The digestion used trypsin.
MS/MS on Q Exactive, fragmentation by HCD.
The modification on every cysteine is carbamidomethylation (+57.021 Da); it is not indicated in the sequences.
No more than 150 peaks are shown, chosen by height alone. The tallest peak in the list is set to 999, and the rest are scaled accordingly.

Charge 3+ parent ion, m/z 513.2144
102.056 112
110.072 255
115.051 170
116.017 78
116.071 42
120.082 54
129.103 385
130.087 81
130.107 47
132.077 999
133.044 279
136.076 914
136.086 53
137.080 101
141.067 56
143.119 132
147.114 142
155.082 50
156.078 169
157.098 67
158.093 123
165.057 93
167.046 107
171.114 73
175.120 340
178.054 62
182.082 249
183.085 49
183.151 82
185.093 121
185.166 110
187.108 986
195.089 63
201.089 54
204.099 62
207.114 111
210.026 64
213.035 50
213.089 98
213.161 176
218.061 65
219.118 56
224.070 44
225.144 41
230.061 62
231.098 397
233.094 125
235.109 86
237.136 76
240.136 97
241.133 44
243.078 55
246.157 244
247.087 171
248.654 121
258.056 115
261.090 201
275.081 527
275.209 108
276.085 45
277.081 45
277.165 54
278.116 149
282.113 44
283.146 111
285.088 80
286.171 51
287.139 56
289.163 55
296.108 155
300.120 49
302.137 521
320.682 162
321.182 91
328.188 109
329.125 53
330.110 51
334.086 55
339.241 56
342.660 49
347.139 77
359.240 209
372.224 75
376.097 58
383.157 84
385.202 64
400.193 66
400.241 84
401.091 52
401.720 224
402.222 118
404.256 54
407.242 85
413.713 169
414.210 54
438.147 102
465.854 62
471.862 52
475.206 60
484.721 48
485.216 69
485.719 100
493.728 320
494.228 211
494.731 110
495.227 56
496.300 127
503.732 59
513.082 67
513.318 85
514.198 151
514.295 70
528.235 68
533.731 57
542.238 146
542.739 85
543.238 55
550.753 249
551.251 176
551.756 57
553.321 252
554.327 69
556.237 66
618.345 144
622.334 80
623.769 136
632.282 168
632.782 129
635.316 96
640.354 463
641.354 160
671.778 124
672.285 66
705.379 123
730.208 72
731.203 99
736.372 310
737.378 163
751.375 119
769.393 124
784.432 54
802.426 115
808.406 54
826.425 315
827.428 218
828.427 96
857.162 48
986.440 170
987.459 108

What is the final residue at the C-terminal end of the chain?
R, arginine.

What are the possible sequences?
* NCYNCGESGHLAR (high, 99%)

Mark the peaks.
102.056 = imm. E | 110.072 = imm. H | 133.044 = imm. C(cam) | 136.076 = imm. Y | 137.080 = imm. Y isotope | 158.093 = y1-NH3+ | 175.120 = y1+ | 246.157 = y2+ | 247.087 = a2+ | 248.654 = y4++ | 258.056 = b2-NH3+ | 275.081 = b2+ | 276.085 = b2+ isotope | 277.165 = y5++ | 320.682 = y6++ | 321.182 = y6++ isotope | 359.240 = y3+ | 385.202 = y7++ | 413.713 = y8++ | 414.210 = y8++ isotope | 438.147 = b3+ | 484.721 = y9-H2O++ | 485.216 = y9-NH3++ | 493.728 = y9++ | 494.228 = y9++ isotope | 494.731 = y9++ 2nd isotope | 496.300 = y4+ | 542.238 = y10-NH3++ | 542.739 = y10-NH3++ isotope | 543.238 = y10-NH3++ 2nd isotope | 550.753 = y10++ | 551.251 = y10++ isotope | 551.756 = y10++ 2nd isotope | 553.321 = y5+ | 554.327 = y5+ isotope | 623.769 = y11-NH3++ | 632.282 = y11++ | 632.782 = y11++ isotope | 640.354 = y6+ | 641.354 = y6+ isotope | 769.393 = y7+ | 808.406 = y8-H2O+ | 826.425 = y8+ | 827.428 = y8+ isotope | 828.427 = y8+ 2nd isotope | 986.440 = y9+

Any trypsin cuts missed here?
No site was missed.

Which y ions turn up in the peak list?
y1, y2, y3, y4, y5, y6, y7, y8, y9, y10 and y11.